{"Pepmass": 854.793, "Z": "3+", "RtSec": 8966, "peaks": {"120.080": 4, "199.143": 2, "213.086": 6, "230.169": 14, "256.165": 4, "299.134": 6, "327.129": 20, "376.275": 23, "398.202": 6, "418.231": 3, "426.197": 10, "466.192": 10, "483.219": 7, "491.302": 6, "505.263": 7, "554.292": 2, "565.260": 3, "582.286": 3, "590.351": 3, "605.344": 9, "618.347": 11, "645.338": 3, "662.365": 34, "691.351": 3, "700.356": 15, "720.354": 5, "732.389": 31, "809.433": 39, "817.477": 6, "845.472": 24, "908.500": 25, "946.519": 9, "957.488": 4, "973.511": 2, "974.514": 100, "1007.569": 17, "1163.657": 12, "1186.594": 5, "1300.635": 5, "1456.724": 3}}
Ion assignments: 376.28 [y1 +K(+229.16)] | 491.30 [y2 +D] | 605.34 [y3 +N] | 662.37 [y4 +G] | 809.43 [y5 +F] | 908.50 [y6 +V] | 1007.57 [y7 +V] | 1163.66 [y9 +GV] | 418.23 [b2 +(+229.16)-GM] | 505.26 [b3 +S] | 618.35 [b4 +L] | 732.39 [b5 +N] | 845.47 [b6 +L] | 974.51 [b7 +E] | 1186.59 [b9 +PD] | 1300.64 [b10 +N] | 1456.72 [b12 +VG] | 645.34 [y4-NH3] | 957.49 [b7-NH3] | 590.35 [a4] | 817.48 [a6] | 946.52 [a7] | 199.14 [internal VV] | 213.09 [internal PD] | 256.17 [internal VGV] | 327.13 [internal PDN] | 426.20 [internal PDNV] | 483.22 [internal PDNVG] | 582.29 [internal PDNVGV] | 120.08 [F immonium] | 230.17 [intact tag]
Match: (+229.16)-GMSLNLEPDNVGVVVFGNDK(+229.16), 99%
Theoretical neutral mass: 2561.3565 Da; Explained intensity: 89%; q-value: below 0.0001; Protein: ATP synthase subunit alpha (ATP5F1A, A0ABI7YD11); Location: 104-123; Protein's organism: Felis catus; Measured neutral mass: 2561.357 Da; Stretches of unproven order: G1-M2, P8-D9

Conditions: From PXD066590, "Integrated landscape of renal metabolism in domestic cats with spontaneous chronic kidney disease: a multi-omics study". The biological material was derived from Felis catus. Experimental condition: material: kidney cortex. Proteolytic enzyme: trypsin. Mass spectrometer: Orbitrap Fusion Lumos.